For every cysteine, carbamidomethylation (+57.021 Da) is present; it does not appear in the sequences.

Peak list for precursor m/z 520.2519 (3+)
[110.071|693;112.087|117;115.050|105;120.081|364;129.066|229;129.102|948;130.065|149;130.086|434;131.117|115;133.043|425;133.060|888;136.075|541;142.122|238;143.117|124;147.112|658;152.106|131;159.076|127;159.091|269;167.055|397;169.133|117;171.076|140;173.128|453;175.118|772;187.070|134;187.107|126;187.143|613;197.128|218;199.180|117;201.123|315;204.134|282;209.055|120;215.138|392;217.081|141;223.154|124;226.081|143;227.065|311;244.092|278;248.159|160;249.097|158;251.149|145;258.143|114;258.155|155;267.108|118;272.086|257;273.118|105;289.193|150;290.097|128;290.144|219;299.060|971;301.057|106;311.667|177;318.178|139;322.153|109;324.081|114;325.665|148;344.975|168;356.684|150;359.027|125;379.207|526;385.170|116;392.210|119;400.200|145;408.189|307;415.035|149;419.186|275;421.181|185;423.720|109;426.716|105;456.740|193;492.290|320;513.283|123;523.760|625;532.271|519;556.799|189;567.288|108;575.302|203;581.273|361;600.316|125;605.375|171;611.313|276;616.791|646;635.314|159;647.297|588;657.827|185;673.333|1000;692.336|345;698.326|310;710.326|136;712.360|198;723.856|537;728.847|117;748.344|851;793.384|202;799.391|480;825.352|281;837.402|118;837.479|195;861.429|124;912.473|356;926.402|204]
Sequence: TKHEAMITDLEDR (fairly high, 90%)
Mods: none
Precursor mass error: -7.6 ppm
Bonds covered: 8 of 12
From protein: Myosin-9 (MYH9, A0A671YF00)
Species: Sparus aurata
Precursor neutral mass: 1557.734 Da
Fragment assignments: 748.34 y6; 175.12 y1; 110.07 H immonium; 647.30 y5; 532.27 y4; 698.33 b6; 419.19 y3; 290.14 y2; 635.31 b11^2; 861.43 y7; 112.09 R-NH3 immonium; 567.29 b5; 273.12 y2-NH3
Further peaks fit a co-eluting peptide: IQHILCTGNLCTK, charge 3, m/z 519.94; its peaks: 147.11 y1; 248.16 y2; 379.21 b3; 408.19 y3; 492.29 b4; 605.38 b5; 692.34 y6; 793.38 y7

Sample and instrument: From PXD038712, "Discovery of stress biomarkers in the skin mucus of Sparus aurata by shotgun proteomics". Organism of origin: Sparus aurata. Sample conditions: material: skin mucus; treatment: hypoxia. Digestion enzyme: trypsin. Instrument | Q Exactive.